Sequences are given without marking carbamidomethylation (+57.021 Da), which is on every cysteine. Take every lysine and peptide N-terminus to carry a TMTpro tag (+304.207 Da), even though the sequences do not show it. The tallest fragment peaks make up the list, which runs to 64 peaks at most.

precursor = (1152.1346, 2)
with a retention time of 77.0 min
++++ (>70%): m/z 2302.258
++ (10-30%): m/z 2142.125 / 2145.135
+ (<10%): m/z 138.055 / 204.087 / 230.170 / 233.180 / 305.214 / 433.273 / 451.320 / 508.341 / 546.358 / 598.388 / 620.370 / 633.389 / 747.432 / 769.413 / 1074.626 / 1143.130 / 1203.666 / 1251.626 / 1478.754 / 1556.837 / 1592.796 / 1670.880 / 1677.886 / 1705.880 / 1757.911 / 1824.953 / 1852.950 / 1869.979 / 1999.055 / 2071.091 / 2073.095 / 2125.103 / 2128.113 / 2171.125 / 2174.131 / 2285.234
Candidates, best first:
- QLSNPQQEVQNIFK and a sodium ion in place of a proton (+21.982 Da), position not fixed by the fragments | 90%
Source protein: AP-2 complex subunit alpha-2 (Ap2a2, P18484)
What each peak is:
- cleaved tag, 305.214
- b1, 433.273
- y1, 451.320
- b2, 546.358
- y2, 598.388
- b3, 633.389
- b4, 747.432
- parent-H2O++, 1143.130
- y7, 1203.666
- b8, 1251.626
- b10, 1478.754
- y10, 1556.837
- b11, 1592.796
- y11, 1670.880
- a12, 1677.886
- b12, 1705.880
- y12, 1757.911
- a13, 1824.953
- b13, 1852.950

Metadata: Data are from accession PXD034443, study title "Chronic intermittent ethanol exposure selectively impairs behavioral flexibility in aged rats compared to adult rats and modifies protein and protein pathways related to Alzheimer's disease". The analysed material came from Rattus norvegicus. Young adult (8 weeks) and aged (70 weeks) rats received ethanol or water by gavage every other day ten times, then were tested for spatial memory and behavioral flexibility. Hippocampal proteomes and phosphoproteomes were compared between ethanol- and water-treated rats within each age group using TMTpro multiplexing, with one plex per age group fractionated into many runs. Recorded for this sample: material: hippocampus; time: aged (70 weeks old at start); tmt mix: ethanol gavage and water gavage rats; fraction: 7. The protease here was trypsin. The mass spectrometer was Q Exactive HF.